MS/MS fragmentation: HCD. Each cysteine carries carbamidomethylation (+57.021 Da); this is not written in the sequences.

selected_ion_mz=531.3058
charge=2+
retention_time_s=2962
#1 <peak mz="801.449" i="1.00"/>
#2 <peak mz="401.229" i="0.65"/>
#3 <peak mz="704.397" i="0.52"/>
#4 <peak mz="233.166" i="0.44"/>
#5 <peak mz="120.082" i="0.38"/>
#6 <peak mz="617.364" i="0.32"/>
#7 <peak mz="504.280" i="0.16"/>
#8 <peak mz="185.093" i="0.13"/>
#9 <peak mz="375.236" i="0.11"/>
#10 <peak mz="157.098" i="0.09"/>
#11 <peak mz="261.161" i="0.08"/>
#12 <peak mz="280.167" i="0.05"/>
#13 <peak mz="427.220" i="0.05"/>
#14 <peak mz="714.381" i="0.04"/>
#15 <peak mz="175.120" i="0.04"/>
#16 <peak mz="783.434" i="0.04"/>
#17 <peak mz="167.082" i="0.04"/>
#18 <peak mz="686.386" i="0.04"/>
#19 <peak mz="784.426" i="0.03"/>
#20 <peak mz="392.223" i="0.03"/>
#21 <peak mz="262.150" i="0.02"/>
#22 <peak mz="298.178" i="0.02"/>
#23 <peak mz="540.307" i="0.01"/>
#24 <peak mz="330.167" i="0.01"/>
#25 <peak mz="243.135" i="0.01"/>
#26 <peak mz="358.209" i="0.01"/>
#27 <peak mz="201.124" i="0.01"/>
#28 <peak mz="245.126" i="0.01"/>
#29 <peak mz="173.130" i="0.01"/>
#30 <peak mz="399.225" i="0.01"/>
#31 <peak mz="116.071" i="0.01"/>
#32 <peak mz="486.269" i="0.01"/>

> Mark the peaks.
y1 +R	175.120
y2 +S	262.150
y3 +L	375.236
y4 +E	504.280
y5 +L	617.364
y6 +S	704.397
y7 +P	801.449
y7^2	401.229
b2 +FL	261.161
y2-NH3	245.126
y4-H2O	486.269
y6-H2O	686.386
y7-H2O	783.434
y7-NH3	784.426
y7-H2O^2	392.223
a2	233.166
internal PS-CO	157.098
internal PS-H2O	167.082
internal SL-CO	173.130
internal PS	185.093
internal SL	201.124
internal LE	243.135
internal LPS-H2O	280.167
internal LPS	298.178
internal SLE	330.167
internal PSLE	427.220
internal PSLEL	540.307
immonium F	120.082

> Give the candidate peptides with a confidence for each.
1. FLPSLELSR	0.99